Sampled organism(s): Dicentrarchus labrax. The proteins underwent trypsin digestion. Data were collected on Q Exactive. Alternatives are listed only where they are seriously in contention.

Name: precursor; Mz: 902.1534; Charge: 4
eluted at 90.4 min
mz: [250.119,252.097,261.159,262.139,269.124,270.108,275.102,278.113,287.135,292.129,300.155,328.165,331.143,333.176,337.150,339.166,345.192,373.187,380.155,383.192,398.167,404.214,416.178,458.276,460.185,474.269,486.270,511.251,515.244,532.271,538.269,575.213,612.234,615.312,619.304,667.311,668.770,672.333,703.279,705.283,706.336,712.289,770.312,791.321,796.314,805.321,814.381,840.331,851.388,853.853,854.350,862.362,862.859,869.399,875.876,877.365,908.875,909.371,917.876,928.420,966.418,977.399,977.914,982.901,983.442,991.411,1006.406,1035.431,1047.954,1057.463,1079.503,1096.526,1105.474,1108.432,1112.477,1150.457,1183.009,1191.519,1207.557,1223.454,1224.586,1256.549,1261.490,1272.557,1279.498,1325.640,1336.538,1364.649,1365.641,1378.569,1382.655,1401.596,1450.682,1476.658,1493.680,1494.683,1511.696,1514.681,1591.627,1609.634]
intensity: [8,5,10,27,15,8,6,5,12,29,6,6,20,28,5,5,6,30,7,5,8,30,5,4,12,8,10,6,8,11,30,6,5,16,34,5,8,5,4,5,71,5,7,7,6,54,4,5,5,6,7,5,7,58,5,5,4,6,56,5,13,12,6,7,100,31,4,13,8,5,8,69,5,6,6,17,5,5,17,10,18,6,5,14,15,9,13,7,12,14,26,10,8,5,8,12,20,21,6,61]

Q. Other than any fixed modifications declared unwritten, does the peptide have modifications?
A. Yes, report carbamidomethylation on C2 and deamidation on N5.

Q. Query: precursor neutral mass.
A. 3604.584 Da, the result of (m/z minus 1.00728) times 4.

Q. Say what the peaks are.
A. 250.119 = int NY-CO, 261.159 = int FL, 262.139 = y2, 269.124 = int GTQ-H2O, 278.113 = int NY, 287.135 = int GTQ, 300.155 = int LEG, 331.143 = b3, 333.176 = y3, 373.187 = int PQF, 404.214 = y4, 416.178 = int EGTQ, 460.185 = b4, 486.270 = int PQFL, 515.244 = y5-NH3, 532.271 = y5, 575.213 = b5, 612.234 = b11++, 615.312 = int PQFLE, 619.304 = y6, 668.770 = b12++, 672.333 = int PQFLEG, 706.336 = y7, 712.289 = b13++, 796.314 = b15-H2O++, 805.321 = b15++, 840.331 = b8, 851.388 = y8-H2O, 853.853 = b16++, 854.350 = b16++ 13C, 869.399 = y8, 908.875 = b17-H2O++, 909.371 = b17-NH3++, 917.876 = b17++, 966.418 = y9-NH3, 982.901 = b18-NH3++, 983.442 = y9, 991.411 = b18++, 1047.954 = b19++, 1079.503 = y10-NH3, 1096.526 = y10, 1108.432 = b10, 1112.477 = b20++, 1191.519 = b22++, 1207.557 = y11-NH3, 1223.454 = b11, 1224.586 = y11, 1325.640 = y12, 1336.538 = b12, 1364.649 = y13-H2O, 1382.655 = y13, 1493.680 = y14-H2O, 1494.683 = y14-H2O 13C, 1511.696 = y14, 1591.627 = b15-H2O, 1609.634 = b15

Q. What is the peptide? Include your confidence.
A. {"AC(+57.02)VEN(+0.98)GAHHMDISGEPQFLEGTQLNYSSQAADK": "98%"}

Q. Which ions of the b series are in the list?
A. b3, b4, b5, b8, b10, b11, b12, b13, b15, b16, b17, b18, b19, b20 and b22.

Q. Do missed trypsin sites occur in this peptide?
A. None were missed.

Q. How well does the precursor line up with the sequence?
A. Against the calculated m/z of 902.1531, the error is +0.3 ppm.

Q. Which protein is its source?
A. Saccharopine dehydrogenase-like oxidoreductase (LOC127351551, A0A8C4DQ07), residues 115 to 147.